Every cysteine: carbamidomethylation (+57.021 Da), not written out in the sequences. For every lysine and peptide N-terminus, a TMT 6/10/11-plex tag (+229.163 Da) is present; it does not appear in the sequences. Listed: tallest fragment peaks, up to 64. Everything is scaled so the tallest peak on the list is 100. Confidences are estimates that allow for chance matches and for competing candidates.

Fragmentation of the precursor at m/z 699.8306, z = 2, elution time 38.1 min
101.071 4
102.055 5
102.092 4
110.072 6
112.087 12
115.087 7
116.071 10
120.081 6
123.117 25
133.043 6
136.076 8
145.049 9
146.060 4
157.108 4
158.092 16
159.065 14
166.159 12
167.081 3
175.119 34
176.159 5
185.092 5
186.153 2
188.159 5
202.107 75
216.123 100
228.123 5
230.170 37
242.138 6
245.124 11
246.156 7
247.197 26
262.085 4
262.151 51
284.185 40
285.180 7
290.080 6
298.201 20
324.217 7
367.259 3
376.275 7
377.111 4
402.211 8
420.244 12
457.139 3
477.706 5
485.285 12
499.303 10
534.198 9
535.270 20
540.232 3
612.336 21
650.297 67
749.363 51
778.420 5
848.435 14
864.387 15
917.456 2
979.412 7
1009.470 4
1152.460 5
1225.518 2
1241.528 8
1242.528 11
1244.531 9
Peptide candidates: {"W[+3.9949]DDVVCESR": "90%"}
Modifications: oxidation to kynurenine on W1
Chemical formula: C55[13C]4H92N15[15N]O21S
Monoisotopic mass: 1397.6448 Da
Precursor mass error: +1.3 ppm
Matched intensity: 41%
Backbone bonds with an ion: 7 of 8
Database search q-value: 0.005
Neutral mass: 1397.647 Da
Marked peaks:
102.055	imm E
112.087	imm R-NH3
133.043	imm C(cam)
157.108	y1-H2O+
158.092	y1-NH3+
175.119	y1+
230.170	intact tag
245.124	y2-NH3+
262.151	y2+
377.111	int(CES)
420.244	b1+
534.198	y4-NH3+
535.270	b2+
650.297	b3+
749.363	b4+
848.435	b5+
864.387	y7+
979.412	y8+

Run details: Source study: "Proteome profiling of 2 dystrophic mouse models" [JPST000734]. Source species: Mus musculus. Recorded for this sample: strain: C57BL/6 background; material: tibialis anterior muscle; health: mixed: healthy and Duchenne muscular dystrophy models; time: 16 weeks of age; multiplexed genotypes: wild type, mdx, mdx52 (3 mice each); fraction: IEF fraction 14. The protease used was trypsin. The instrument was Q Exactive, and the fragmentation method was HCD.